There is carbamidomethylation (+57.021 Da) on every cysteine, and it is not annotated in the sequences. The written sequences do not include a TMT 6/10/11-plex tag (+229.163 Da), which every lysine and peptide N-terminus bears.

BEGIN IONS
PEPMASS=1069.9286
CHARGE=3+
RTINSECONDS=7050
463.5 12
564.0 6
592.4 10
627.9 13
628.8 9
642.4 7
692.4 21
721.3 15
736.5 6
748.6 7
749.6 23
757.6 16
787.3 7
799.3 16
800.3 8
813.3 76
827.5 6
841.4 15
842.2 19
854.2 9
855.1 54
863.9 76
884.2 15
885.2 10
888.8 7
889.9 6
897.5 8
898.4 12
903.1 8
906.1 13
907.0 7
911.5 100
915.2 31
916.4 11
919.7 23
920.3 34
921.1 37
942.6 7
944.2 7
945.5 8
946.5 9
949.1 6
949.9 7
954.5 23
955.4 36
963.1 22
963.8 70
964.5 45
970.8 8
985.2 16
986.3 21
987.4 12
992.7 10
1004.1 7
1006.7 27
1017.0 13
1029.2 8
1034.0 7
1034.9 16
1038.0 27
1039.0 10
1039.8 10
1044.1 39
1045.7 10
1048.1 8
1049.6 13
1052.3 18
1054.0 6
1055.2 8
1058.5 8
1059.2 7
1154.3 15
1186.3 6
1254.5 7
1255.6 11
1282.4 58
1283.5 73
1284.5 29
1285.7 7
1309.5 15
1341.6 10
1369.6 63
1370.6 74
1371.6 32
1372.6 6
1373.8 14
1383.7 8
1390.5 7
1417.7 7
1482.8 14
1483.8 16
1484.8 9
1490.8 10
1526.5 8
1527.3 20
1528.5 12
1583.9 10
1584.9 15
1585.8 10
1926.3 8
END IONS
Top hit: SLKQPLEQNQTISPLSTYEESK
Estimated probability: 0.99
Runners-up: none close
Molecular formula: C133[13C]12H238N31[15N]3O46; Calculated monoisotopic mass: 3206.7643 Da; Error: -0.1 ppm; Explained intensity: 33%; Cleavages seen: 12 of 21; Taxon: Homo sapiens; Observed mass: 3206.764 Da
Annotated peaks:
* 592.4 = y3
* 627.9 = b7++
* 721.3 = y4
* 787.3 = b3
* 813.3 = b10++
* 863.9 = b11++
* 884.2 = y5
* 885.2 = y5 isotope
* 897.5 = b4-H2O
* 898.4 = b4-NH3
* 915.2 = b4
* 916.4 = b4 isotope
* 920.3 = b12++
* 954.5 = b13-H2O++
* 963.8 = b13++
* 964.5 = y21+++
* 985.2 = y6
* 1254.5 = b7
* 1282.4 = y9
* 1369.6 = y10
* 1482.8 = y11

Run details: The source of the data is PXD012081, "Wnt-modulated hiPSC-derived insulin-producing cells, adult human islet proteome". Species sampled: Homo sapiens. Sample conditions: run type: fraction series; material: hiPSC-derived pancreatic endocrine cells and adult pancreatic islets (mixed in TMT pool); extract: basic pH reversed-phase peptide fraction. The digest was prepared with trypsin. Precursors were fragmented using CID; instrument: Orbitrap Fusion. Fragment tolerance: 0.5 m/z.